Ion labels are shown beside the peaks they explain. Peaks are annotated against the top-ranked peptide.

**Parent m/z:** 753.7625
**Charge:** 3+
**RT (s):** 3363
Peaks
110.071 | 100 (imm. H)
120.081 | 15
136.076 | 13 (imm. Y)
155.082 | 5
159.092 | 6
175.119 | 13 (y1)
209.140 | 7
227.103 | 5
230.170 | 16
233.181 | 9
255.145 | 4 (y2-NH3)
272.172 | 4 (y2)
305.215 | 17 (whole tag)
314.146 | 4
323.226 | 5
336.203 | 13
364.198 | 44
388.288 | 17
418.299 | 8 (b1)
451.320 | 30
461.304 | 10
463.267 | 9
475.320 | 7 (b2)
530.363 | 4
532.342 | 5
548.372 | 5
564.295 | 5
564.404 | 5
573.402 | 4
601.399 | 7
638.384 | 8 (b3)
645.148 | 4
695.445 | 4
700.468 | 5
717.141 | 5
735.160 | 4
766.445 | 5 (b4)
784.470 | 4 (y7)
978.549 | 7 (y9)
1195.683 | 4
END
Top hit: [TMTpro]-IGYQVTAMIGHTNVVVPR
Conf.: highly likely
Alternatives: none
PTMs: a TMTpro tag on the N-terminus; Theoretical neutral mass: 2258.2530 Da; Mass error: +5.6 ppm; Bonds covered: 8 of 17; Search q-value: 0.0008; Observed mass: 2258.266 Da; Order not fixed by the main ion series: V5-I9, G10-H11, T12-V16

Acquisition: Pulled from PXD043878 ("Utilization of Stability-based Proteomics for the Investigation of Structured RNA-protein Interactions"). Material from Homo sapiens was analysed. Recorded for this sample: strain: LNCaP; material: nuclear lysate. Protease: trypsin. Acquisition: HCD on Orbitrap Exploris 480.